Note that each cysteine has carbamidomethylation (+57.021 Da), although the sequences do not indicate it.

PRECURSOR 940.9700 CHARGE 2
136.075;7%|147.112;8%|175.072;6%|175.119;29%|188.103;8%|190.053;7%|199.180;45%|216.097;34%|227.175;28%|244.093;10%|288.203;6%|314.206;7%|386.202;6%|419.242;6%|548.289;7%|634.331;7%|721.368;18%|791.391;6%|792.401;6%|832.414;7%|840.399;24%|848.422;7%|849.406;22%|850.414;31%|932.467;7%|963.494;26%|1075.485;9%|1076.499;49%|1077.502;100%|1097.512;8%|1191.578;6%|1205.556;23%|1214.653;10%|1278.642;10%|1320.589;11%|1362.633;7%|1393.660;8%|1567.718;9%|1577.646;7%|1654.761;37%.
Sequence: ILSSSDSDLLESSSEALK
Certainty: confident, 99%
Modifications: none | Monoisotopic mass: 1879.9262 Da | Intensity explained: 37% | Backbone bonds with an ion: 9 of 17 | Protein match: Adhesion G-protein coupled receptor G6 (ADGRG6, Q86SQ4) | Organism: Homo sapiens | Residues the ladder does not order: S7-L9, S13-L17
Fragment matches: 147.112 y1; 634.331 y6; 721.368 y7; 850.414 y8; 963.494 y9; 1278.642 y12; 1393.660 y13; 1567.718 y15; 1654.761 y16; 227.175 b2; 314.206 b3; 832.414 y8-H2O; 199.180 a2; 932.467 prec-NH3++

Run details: The sample analysed here came from Homo sapiens. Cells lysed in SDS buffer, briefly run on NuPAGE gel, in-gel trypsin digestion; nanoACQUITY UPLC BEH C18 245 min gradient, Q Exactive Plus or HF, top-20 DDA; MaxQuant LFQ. Experimental condition: material: cultured cells; medium: RPMI 1640 with 10% fetal calf serum. MS/MS fragmentation: HCD.